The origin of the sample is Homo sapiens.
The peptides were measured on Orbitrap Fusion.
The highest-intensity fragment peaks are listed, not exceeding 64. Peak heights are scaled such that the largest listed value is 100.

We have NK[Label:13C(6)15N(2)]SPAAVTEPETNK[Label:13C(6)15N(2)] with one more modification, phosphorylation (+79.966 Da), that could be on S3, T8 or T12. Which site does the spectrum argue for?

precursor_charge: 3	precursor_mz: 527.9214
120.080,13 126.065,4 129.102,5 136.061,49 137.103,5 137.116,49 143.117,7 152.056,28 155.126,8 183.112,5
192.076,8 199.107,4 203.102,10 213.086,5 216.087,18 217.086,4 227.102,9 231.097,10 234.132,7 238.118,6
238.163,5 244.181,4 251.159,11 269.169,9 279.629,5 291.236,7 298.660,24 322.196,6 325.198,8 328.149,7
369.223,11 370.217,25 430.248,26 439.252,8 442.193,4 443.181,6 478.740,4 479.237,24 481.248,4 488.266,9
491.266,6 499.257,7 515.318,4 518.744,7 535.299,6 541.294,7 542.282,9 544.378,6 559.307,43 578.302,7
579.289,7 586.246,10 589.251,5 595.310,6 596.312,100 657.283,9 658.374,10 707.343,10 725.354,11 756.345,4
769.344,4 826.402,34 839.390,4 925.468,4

Site = S3; peptide = NK[Label:13C(6)15N(2)]S[Phospho]PAAVTEPETNK[Label:13C(6)15N(2)]. S3, not T8, is consistent with b5 at 586.246, y7 at 826.402 and y8 at 925.468. For y3 at 370.217, y5 at 596.312 and y7 at 826.402, S3 gives a match and placement on T12 gives none.

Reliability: secure
Explained peaks:
mz,ion
155.126,y1
269.169,y2
370.217,y3
499.257,y4
596.312,y5
298.660,y5^2+
725.354,y6
826.402,y7
925.468,y8
251.159,b2
586.246,b5
657.283,b6
756.345,b7
137.116,y1-H2O
481.248,y4-H2O
578.302,y5-H2O
579.289,y5-NH3
707.343,y6-H2O
234.132,b2-NH3
488.266,b5-H3PO4
559.307,b6-H3PO4
658.374,b7-H3PO4
839.390,b8-H2O
199.107,internal-EP-CO
203.102,internal-TE-CO
213.086,internal-TE-H2O
227.102,internal-EP
231.097,internal-TE
328.149,internal-TEP
442.193,internal-PETN